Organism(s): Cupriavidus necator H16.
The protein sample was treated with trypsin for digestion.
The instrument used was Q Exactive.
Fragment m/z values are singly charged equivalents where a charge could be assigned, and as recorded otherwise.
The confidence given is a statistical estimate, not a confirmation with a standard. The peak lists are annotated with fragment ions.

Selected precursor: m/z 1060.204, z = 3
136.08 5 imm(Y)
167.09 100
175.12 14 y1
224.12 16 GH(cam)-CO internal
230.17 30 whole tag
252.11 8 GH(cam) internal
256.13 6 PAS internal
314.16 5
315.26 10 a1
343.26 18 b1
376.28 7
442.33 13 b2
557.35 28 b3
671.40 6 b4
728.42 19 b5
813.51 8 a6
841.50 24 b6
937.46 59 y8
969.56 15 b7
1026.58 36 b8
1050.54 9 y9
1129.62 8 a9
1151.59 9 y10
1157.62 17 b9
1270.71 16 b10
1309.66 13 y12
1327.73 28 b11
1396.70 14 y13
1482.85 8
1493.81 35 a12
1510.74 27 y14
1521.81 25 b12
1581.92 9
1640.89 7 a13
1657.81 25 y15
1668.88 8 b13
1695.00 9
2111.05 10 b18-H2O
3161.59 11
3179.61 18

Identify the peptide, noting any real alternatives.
{"(tmt)-LVDNGIQGMLGH(cam)FNSGTTIPASMVYNR": "90%"}

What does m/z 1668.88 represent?
It is b13 at m/z 1668.88: the first 13 residues (LVDNGIQGMLGHF), charge 1+.

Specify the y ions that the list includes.
y1, y8, y9, y10, y12, y13, y14 and y15.

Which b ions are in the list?
b1, b2, b3, b4, b5, b6, b7, b8, b9, b10, b11, b12 and b13.